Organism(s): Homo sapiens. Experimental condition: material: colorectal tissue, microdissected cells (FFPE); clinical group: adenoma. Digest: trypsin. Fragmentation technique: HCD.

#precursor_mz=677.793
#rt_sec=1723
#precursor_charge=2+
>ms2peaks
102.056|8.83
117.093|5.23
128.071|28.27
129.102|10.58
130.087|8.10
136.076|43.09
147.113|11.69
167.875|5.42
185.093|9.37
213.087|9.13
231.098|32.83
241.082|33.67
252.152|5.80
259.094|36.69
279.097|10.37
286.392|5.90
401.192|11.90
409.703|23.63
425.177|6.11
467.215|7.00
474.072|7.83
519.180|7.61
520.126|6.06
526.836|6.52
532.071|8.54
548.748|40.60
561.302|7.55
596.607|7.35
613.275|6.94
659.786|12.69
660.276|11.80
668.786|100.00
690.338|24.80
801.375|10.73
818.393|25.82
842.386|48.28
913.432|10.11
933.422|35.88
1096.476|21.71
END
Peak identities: 147.113 is y1 +K; 561.302 is y4 +EER; 690.338 is y5 +E; 818.393 is y6 +Q; 409.703 is y6^2; 933.422 is y7 +D; 467.215 is y7^2; 1096.476 is y8 +Y; 548.748 is y8^2; 613.275 is y9^2 +E; 259.094 is b2 +EE; 129.102 is y1-18; 130.087 is y1-17; 801.375 is y6-17; 401.192 is y6-17^2; 241.082 is b2-18; 519.180 is b4-18; 102.056 is a1; 231.098 is a2; 668.786 is p-18^2; 279.097 is internal-YD; 136.076 is immonium Y
Interpretation: EEYDQEEERK - almost certain
Modifications: none
Calculated monoisotopic mass: 1353.5685 Da
Cleavages seen: 7 of 9
Neutral mass: 1353.571 Da
Order not shown by the fragments: E7-R9